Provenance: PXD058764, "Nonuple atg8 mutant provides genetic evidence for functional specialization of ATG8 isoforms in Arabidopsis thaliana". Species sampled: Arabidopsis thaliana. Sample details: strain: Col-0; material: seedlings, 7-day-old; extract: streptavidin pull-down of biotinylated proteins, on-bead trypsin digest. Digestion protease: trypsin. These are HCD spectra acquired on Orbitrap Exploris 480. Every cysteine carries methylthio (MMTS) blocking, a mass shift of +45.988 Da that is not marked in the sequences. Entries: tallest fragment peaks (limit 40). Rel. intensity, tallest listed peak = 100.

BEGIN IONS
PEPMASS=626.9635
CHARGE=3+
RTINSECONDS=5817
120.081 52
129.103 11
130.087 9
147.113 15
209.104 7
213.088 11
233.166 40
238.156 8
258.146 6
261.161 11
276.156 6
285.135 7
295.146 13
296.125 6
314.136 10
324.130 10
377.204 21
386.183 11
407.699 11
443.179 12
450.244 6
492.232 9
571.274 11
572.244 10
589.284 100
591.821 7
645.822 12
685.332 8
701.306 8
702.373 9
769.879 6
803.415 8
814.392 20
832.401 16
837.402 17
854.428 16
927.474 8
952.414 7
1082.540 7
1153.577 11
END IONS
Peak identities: 147.113 (y_1+) | 276.156 (y_2+) | 377.204 (y_3+) | 492.232 (y_4+) | 589.284 (y_5+) | 295.146 (y_5++) | 702.373 (y_6+) | 803.415 (y_7+) | 952.414 (y_8+) | 261.161 (b_2+) | 814.392 (b_7+) | 407.699 (b_7++) | 927.474 (b_8+) | 129.103 (y_1-H2O+) | 130.087 (y_1-NH3+) | 258.146 (y_2-H2O+) | 571.274 (y_5-H2O+) | 233.166 (a_2+) | 209.104 (HA internal) | 213.088 (PD internal) | 285.135 (FH internal) | 296.125 (PDT-H2O internal) | 314.136 (PDT internal) | 324.130 (HAD internal) | 443.179 (PDTE internal) | 120.081 (imm F)
Possible identities:
  LFT[-18.0106]FHADICTLPDTEK: uncertain
  LFTFHAD[-18.0106]ICTLPDTEK: outside chance
Too few site-determining ions to place the modification firmly.
Protein match: Albumin (ALB, P02769) | Position in protein: 529-544 | Observed mass: 1877.869 Da